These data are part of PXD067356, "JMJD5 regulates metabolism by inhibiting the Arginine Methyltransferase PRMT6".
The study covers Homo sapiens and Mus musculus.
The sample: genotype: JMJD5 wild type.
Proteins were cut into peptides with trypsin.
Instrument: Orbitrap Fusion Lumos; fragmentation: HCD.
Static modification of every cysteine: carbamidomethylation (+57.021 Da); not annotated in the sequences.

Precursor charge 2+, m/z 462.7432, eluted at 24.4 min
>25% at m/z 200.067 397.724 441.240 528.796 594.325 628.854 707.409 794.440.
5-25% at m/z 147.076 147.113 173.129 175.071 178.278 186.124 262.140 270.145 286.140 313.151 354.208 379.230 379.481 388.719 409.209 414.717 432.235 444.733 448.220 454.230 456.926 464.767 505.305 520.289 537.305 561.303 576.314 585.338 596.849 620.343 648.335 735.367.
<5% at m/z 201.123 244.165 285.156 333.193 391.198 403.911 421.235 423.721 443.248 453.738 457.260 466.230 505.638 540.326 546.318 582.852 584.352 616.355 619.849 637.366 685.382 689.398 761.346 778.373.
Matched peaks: {"y1": 147.113, "internal SL-28": 173.129, "internal GK": 186.124, "b2-18": 200.067, "internal SL": 201.123, "y2": 262.140, "b3-18": 313.151, "internal GKF": 333.193, "y6(2+)": 354.208, "y7-18(2+)": 388.719, "y3-18": 391.198, "y7(2+)": 397.724, "y3": 409.209, "internal GKFD": 448.220, "precursor-18(2+)": 453.738, "precursor-17(2+)": 454.230, "y4": 537.305, "y5-18": 576.314, "y5": 594.325, "y6-18": 689.398, "y6": 707.409, "b7-17": 761.346, "b7": 778.373, "y7": 794.440}
Interpretation: [+43.0058]-SSLGKFDK - high
Modified residues: carbamylation on the N-terminus
Molecular formula: C40H65N11O14
Calculated mass: 923.4712 Da
Precursor error: +0.6 ppm
Protein: GTPase-activating protein and VPS9 domain-containing protein 1 (GAPVD1, Q14C86)
Residues whose order the peaks leave open: none